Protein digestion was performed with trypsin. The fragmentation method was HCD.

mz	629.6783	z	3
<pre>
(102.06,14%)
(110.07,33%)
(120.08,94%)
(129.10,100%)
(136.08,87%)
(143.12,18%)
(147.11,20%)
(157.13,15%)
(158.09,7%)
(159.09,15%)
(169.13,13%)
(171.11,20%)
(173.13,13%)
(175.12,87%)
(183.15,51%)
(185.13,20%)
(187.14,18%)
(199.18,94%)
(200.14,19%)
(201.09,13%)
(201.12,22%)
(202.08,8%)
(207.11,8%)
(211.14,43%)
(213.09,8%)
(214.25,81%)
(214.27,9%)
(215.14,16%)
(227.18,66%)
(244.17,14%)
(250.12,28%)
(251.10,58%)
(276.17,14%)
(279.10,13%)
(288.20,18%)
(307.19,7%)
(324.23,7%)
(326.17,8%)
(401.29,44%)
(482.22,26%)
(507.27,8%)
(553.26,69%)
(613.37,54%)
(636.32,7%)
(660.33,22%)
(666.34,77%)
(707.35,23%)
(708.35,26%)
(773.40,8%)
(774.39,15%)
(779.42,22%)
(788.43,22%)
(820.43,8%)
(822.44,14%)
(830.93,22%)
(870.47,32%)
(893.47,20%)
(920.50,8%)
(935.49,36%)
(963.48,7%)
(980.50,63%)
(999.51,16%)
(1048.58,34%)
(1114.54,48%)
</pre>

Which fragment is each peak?
a2	199.18
F immonium	120.08
y1	175.12
b2	227.18
y5	613.37
y10	1114.54
y3	401.29
y8	870.47
y15 2+	830.93
y2	288.20
y9	999.51
y14 2+	774.39
E immonium	102.06
int(PDL)	326.17
y5 2+	307.19
y1-NH3	158.09

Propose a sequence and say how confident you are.
1. LLLASFKN[Deamidated]EGAEPDLIR, probability 99%

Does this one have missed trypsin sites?
Yes, 1; the enzyme did not cut after K7.

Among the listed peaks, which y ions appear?
y1, y2, y3, y5, y8, y9, y10, y14 and y15.